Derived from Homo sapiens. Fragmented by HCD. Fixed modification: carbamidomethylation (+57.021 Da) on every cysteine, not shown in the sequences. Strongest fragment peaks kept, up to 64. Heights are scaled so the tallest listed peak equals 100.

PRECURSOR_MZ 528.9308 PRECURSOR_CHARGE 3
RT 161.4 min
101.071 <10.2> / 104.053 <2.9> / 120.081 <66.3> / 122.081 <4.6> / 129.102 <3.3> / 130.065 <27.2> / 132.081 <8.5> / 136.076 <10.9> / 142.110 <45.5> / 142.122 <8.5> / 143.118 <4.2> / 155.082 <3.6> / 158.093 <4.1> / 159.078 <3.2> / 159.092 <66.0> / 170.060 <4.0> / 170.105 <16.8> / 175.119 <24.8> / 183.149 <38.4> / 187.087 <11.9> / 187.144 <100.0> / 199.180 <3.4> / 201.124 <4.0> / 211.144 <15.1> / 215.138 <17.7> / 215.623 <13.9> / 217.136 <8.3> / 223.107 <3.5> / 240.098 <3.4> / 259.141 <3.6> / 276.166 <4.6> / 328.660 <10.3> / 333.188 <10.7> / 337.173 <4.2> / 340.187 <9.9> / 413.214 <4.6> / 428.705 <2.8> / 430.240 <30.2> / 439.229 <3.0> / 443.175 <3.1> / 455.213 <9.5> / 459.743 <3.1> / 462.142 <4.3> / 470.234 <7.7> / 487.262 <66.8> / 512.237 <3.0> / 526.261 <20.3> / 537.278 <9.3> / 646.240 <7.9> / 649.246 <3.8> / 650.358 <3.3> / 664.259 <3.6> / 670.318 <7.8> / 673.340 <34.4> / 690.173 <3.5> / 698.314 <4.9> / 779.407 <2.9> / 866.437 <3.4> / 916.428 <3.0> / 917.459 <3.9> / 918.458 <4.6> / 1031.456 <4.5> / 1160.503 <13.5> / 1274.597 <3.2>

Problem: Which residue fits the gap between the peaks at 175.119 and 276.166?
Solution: The interval measures 101.047 and matches threonine (T), residue mass 101.048.

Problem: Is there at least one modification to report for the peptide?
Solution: No, none.

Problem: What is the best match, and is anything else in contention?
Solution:
1. TLPLEDGWWGPGTR (prob. 99%)

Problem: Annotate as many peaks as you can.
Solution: 155.082 int(GP); 158.093 y1-NH3; 159.092 imm W; 175.119 y1; 183.149 int(LP-CO); 187.144 a2; 211.144 int(LP); 215.138 b2; 215.623 y4++; 259.141 y2-NH3; 276.166 y2; 328.660 y6-NH3++; 333.188 y3; 337.173 y6++; 340.187 int(PLE); 413.214 y4-NH3; 430.240 y4; 455.213 int(PLED); 470.234 y5-NH3; 487.262 y5; 512.237 int(PLEDG); 673.340 y6; 698.314 int(PLEDGW); 1031.456 y9; 1160.503 y10

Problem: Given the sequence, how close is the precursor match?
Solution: Calc. m/z 528.9317, error -1.7 ppm.